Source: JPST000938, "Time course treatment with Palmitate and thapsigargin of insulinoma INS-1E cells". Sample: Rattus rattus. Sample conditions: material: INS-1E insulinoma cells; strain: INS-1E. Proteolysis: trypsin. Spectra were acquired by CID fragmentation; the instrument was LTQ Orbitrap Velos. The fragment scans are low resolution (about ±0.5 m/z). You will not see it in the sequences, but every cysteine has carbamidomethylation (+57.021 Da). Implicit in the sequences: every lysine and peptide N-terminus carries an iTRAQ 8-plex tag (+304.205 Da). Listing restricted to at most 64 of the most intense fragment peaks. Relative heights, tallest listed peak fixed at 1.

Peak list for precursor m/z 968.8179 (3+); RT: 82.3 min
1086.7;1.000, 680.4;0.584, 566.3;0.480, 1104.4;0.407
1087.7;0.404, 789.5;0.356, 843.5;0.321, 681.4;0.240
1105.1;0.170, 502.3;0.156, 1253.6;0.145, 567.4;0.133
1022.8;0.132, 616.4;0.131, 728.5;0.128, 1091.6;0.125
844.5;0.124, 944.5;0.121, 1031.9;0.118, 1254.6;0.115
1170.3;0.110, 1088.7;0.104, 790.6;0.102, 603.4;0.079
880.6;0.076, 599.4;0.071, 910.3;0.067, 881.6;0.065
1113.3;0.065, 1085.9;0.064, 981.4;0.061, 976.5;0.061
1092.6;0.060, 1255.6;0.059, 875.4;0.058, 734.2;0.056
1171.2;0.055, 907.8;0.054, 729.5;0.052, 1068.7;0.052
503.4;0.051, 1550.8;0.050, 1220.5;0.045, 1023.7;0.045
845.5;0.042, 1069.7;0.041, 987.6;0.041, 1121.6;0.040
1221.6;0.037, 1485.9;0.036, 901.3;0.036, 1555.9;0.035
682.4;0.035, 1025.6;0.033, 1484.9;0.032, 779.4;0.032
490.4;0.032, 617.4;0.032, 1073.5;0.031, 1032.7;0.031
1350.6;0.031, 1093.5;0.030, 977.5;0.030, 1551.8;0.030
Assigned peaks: 566.3 y4; 680.4 y5 +N; 843.5 y6 +Y; 944.5 y7 +T; 1091.6 y8 +F; 1220.5 y9 +E; 490.4 b2 +NA; 603.4 b3 +I; 789.5 b5 +GE; 987.6 b7 +PT; 1086.7 b8 +V; 1484.9 b12; 1555.9 b13 +A; 1031.9 b17^2; 1113.3 b18^2 +Y; 1170.3 b19^2 +N; 1073.5 y8-18; 1068.7 b8-18; 1022.8 b17-18^2; 1104.4 b18-18^2; 567.4 y4 iso1; 681.4 y5 iso1; 790.6 b5 iso1; 844.5 y6 iso1; 1087.7 b8 iso1; 1092.6 y8 iso1; 1221.6 y9 iso1; 1485.9 b12 iso1
Peptide call: NAIGEPTVPSTLAEEFTYNPFM[Oxidation]R, firm
Modifications: oxidation on M22; Theoretical neutral mass: 2903.4318 Da; Matched intensity: 69%; Source protein: Hydroxyacylglutathione hydrolase, mitochondrial (Hagh, O35952); Observed mass: 2903.432 Da